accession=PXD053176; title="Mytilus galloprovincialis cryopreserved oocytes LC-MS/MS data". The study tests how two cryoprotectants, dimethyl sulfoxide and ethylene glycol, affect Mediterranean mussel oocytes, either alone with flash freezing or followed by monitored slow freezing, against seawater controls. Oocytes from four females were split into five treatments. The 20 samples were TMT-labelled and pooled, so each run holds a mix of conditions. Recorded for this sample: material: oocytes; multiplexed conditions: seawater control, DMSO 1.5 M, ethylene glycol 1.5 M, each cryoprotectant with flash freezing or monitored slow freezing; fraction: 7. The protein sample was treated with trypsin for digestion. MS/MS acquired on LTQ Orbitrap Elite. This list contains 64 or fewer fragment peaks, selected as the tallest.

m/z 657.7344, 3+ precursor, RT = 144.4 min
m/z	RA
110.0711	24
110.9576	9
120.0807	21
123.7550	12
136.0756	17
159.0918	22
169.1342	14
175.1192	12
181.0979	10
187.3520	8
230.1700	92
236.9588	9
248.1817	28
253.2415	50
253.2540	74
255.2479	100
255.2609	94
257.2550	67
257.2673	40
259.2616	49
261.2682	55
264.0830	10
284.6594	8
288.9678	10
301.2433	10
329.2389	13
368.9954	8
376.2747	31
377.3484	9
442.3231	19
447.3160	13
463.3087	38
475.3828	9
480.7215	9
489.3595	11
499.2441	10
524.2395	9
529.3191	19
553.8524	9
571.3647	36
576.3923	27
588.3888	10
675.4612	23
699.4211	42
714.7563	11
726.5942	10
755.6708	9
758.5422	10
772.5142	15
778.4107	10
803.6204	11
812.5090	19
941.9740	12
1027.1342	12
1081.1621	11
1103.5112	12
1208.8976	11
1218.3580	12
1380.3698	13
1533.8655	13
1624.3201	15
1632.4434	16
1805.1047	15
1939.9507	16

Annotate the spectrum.
y_1: 376.2747
y_2: 463.3087
y_3: 576.3923
y_4: 675.4612
y_5: 772.5142
b_1: 329.2389
b_2: 442.3231
b_3: 571.3647
b_4: 699.4211
b_5: 812.5090
a_1: 301.2433
whole tag: 230.1700

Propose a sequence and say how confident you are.
[TMT6plex]-VLEQLTGQTPVLSK[TMT6plex]
Chance of being right: 99%
Alternative assignments: n/a